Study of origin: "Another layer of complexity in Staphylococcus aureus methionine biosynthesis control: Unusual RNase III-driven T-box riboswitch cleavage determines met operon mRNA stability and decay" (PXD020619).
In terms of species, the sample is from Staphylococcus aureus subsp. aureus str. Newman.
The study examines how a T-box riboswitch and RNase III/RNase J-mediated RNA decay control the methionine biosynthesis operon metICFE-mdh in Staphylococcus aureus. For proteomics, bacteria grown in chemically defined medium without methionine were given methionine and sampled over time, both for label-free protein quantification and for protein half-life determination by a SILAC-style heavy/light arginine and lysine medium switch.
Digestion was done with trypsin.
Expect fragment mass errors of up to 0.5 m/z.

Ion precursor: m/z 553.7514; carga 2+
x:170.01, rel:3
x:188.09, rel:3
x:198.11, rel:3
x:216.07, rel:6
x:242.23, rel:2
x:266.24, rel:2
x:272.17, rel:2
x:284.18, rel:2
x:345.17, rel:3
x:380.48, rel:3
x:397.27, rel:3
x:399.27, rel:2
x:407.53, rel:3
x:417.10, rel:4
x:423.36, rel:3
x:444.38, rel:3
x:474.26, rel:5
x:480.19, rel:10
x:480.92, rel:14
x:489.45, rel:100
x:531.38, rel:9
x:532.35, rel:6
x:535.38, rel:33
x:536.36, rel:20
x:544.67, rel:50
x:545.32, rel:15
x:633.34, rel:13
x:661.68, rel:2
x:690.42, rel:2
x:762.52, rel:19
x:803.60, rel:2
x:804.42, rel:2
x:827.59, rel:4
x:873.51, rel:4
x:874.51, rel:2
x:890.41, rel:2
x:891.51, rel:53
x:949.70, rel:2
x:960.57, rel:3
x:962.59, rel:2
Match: [Carbamidomethyl]-SAEETDNGVK
Chance of being right: 65%
Other contenders: none
Matched peaks: 633.34 [y6+], 762.52 [y7+], 891.51 [y8+], 962.59 [y9+], 216.07 [b2+], 345.17 [b3+], 474.26 [b4+], 804.42 [b7+], 960.57 [b9+], 399.27 [y4-H2O+], 873.51 [y8-H2O+], 198.11 [b2-H2O+], 188.09 [a2+], 544.67 [prec-H2O++]